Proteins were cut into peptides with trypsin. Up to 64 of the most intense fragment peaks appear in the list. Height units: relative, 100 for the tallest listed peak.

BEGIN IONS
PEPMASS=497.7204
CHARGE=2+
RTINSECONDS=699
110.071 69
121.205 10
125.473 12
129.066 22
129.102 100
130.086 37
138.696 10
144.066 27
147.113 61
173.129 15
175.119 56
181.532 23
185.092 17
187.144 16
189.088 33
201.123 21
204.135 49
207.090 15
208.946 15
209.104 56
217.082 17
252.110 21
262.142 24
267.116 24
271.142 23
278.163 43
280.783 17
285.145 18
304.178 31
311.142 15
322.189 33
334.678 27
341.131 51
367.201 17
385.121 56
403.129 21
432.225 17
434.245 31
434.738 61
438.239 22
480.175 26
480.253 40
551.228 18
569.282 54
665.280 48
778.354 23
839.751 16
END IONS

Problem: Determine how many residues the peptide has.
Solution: Its length is 9 residues.

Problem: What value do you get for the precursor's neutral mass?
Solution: In daltons, 993.426, from (m/z − 1.00728) × 2.

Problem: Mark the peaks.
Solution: y1-H2O = 129.102; y1 = 147.113; y6 = 665.280; y1-NH3 = 130.086; a2 = 189.088; y2 = 262.142; y5-H2O^2 = 267.116; y7 = 778.354; y5 = 551.228; b2 = 217.082

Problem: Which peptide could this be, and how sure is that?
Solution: DTINSSDDK - firm, 99%

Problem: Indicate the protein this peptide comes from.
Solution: Vinculin (Vinc, O46037), residues 59 to 67.

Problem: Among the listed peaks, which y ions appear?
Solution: y1, y2, y5, y6 and y7.

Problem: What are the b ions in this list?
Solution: b2.